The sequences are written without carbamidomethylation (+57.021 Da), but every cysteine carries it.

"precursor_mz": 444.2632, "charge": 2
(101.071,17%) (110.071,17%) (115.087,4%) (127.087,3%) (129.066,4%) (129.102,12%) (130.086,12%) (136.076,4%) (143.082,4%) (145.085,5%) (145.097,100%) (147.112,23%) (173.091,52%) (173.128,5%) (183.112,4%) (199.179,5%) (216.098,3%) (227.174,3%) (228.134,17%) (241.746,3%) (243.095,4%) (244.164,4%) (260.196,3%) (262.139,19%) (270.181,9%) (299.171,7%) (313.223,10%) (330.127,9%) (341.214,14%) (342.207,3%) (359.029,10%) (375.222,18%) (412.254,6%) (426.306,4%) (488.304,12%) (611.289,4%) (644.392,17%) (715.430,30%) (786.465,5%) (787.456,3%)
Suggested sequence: TAAGVIIDK
Est. probability: 0.99
Mods: none | Chemical formula: C39H70N10O13
Annotated peaks:
147.112 y1 +K
262.139 y2 +D
375.222 y3 +I
488.304 y4 +I
644.392 y6 +GV
715.430 y7 +A
786.465 y8 +A
173.091 b2 +TA
129.102 y1-H2O
130.086 y1-NH3
145.097 a2
101.071 int. AG-CO
115.087 int. AA-CO
129.066 int. AG
143.082 int. AA
199.179 int. II-CO
227.174 int. II
228.134 int. AGV
270.181 int. GVI
299.171 int. AAGV
341.214 int. AGVI

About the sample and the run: enzyme=trypsin. Instrument: Q Exactive (fragmentation by HCD).